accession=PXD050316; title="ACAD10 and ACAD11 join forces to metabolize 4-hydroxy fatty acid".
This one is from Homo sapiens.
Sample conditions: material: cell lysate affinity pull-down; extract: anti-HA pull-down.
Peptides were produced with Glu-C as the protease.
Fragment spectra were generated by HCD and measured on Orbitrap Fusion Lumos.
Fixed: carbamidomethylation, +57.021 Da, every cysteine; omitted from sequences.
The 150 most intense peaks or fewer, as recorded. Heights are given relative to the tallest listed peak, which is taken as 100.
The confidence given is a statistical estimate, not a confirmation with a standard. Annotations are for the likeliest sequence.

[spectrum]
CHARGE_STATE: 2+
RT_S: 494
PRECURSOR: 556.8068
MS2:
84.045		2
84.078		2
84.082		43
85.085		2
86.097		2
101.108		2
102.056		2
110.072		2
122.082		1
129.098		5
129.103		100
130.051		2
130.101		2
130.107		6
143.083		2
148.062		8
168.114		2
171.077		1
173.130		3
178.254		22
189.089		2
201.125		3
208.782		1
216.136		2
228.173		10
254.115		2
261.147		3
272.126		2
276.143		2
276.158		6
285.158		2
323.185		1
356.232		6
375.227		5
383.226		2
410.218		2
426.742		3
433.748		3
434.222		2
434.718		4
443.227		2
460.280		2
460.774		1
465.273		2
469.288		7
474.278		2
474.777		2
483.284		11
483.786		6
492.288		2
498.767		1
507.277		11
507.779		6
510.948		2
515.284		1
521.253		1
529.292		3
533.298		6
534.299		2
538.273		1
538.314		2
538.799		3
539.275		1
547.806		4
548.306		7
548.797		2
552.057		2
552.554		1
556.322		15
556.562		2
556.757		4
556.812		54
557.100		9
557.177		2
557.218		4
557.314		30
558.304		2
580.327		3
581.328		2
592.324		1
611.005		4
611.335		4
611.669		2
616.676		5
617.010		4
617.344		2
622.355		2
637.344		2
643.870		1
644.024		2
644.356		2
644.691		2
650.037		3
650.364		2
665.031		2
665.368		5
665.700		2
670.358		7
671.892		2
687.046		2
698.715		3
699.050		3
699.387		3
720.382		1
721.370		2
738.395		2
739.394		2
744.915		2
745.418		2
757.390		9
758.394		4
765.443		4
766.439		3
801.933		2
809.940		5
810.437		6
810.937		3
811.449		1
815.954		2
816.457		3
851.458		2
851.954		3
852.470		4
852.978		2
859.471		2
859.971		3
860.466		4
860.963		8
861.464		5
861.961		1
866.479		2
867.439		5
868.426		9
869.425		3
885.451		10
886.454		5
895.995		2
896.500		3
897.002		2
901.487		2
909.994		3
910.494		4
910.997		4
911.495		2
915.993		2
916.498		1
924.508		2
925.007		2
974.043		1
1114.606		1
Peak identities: 84.045: imm. E-H2O | 84.082: imm. K-NH3 | 85.085: imm. K-NH3 isotope | 86.097: imm. L/I | 101.108: imm. K | 102.056: imm. E | 110.072: imm. H | 130.051: y1-H2O | 148.062: y1 | 228.173: b2 | 261.147: y2 | 323.185: HGK internal | 356.232: b3 | 383.226: b7^2 | 410.218: SHGK internal | 426.742: b8^2 | 434.222: y8-H2O^2 | 434.718: y8-NH3^2 | 443.227: y8^2 | 474.278: b9-H2O^2 | 483.284: b9^2 | 483.786: b9^2 isotope | 498.767: y9-NH3^2 | 507.277: y9^2 | 507.779: y9^2 isotope | 515.284: y5-H2O | 533.298: y5 | 534.299: y5 isotope | 547.806: p-H2O^2 | 556.812: p^2 | 580.327: b5 | 581.328: b5 isotope | 637.344: b6 | 670.358: y6 | 757.390: y7 | 758.394: y7 isotope | 765.443: b7 | 852.470: b8 | 867.439: y8-H2O | 868.426: y8-NH3 | 869.425: y8-NH3 isotope | 885.451: y8 | 886.454: y8 isotope
Putative peptide: VKQSHGKSLE
Conf.: very strong, 99%
PTMs: none
Molecular formula: C47H81N15O16
Monoisotopic mass: 1111.5986 Da
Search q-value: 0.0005
Peptide ends: one end was not made by the enzyme